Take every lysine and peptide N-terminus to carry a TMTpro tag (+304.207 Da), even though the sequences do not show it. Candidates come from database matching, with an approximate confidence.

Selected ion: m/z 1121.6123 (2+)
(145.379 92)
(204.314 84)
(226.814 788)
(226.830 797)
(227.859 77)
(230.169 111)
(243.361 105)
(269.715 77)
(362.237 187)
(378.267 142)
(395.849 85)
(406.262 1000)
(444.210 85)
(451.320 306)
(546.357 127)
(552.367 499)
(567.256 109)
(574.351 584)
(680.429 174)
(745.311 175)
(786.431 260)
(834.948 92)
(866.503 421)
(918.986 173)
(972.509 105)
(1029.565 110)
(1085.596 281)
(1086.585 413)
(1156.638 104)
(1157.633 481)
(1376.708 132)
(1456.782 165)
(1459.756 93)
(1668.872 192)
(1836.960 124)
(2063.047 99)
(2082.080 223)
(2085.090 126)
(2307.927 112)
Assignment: TPAPDWLAGYWQTK
Conf.: 99%
Modifications: only the fixed ones; Error: +0.9 ppm; Share of listed intensity explained: 64%; Cleavages seen: 11 of 13; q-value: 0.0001
Matched peaks:
- a1, 378.267
- b1, 406.262
- y1, 451.320
- a3, 546.357
- y2, 552.367
- int(PAPDW), 567.256
- b3, 574.351
- y3, 680.429
- b5, 786.431
- y11++, 834.948
- y4, 866.503
- y13++, 918.986
- b6, 972.509
- y5, 1029.565
- b7, 1085.596
- y6, 1086.585
- b8, 1156.638
- y7, 1157.633
- b10, 1376.708
- y9, 1456.782
- y11, 1668.872
- y13, 1836.960

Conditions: Digestion protease: trypsin. The experiment used Orbitrap Fusion Lumos as its mass spectrometer.